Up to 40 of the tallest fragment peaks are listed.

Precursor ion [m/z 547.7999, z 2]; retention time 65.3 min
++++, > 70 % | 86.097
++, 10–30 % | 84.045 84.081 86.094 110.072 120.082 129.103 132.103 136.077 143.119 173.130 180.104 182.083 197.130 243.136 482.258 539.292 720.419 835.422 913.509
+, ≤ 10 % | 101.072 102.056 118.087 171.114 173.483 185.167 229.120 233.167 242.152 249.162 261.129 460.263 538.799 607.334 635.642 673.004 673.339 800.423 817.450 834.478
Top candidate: LM(ox)KAFIDQL (99%)
Chemical formula: C50H83N11O14S | Precursor error: +1.0 ppm | Matched intensity: 58% | Taxon: Homo sapiens | Precursor neutral mass: 1093.585 Da | Order taken from the database: L1-M2, K3-A4, D7-Q8
Peak labels: 132.10 y1+ | 834.48 y7+ | 261.13 b2+ | 460.26 b4+ | 607.33 b5+ | 720.42 b6+ | 482.26 b8++ | 242.15 y2-H2O+ | 243.14 y2-NH3+ | 817.45 y7-NH3+ | 197.13 b2-CH4SO+ | 538.80 parent-H2O++ | 539.29 parent-NH3++ | 229.12 ID internal | 84.05 immonium Q-NH3 | 84.08 immonium K-NH3 | 86.10 immonium L/I | 101.07 immonium Q | 120.08 immonium F

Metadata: The biological source of the sample is Homo sapiens. Sample details: run type: fraction series; strain: SK-N-MC expressing HLA-A*02:01; material: cells; health: Ewing sarcoma; treatment: interferon gamma; dose: 100 IU/mL; time: 24 h; extract: HLA class I peptides (bb7.2 immunoprecipitation); fraction: 9. Which protease was used? None; the peptides were measured undigested. Acquired on Orbitrap Fusion with HCD.